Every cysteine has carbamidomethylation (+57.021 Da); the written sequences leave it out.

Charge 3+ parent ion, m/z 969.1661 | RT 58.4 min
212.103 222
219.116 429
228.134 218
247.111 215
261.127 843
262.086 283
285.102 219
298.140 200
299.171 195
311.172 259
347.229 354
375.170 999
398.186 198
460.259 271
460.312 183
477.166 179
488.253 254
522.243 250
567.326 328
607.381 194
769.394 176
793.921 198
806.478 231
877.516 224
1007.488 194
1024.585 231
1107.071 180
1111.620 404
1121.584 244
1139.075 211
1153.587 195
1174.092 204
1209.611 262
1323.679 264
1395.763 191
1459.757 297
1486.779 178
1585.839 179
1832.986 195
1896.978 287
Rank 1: LM[Oxidation]NLAAGQGHPAEIM[Oxidation]DLSFAAQFLSLK (high, 90%)
Modifications: oxidation on M2 and oxidation on M15 | Formula: C129H205N33O39S2 | Precursor error: +8.6 ppm | Bond coverage: 12 of 26 | Species: Coprothermobacter proteolyticus | Order not shown by the fragments: L1-M2, A6-H10, P11-L17, A21-Q22, S25-K27
Peak assignments: internal NL 228.134 | b2 261.127 | internal M[Oxidation]N 262.086 | internal PAE 298.140 | internal NLA 299.171 | b3-CH4SO 311.172 | y3 347.229 | b3 375.170 | a4 460.259 | y4 460.312 | b4 488.253 | y5 607.381 | y7 806.478 | y8 877.516 | y9 1024.585 | y10 1111.620 | y22(2+) 1174.092 | y23(2+) 1209.611 | y17-CH4SO 1832.986 | y17 1896.978

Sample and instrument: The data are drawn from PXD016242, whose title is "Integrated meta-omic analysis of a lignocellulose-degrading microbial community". Conditions of this sample: organism: SEM1b microbial consortium (Ruminiclostridium thermocellum, Coprothermobacter proteolyticus, Methanothermobacter thermautotrophicus and others); material: cells from culture; medium: spruce cellulose medium; time: 23 h. The proteins had been digested by trypsin. Acquired on Q Exactive with HCD.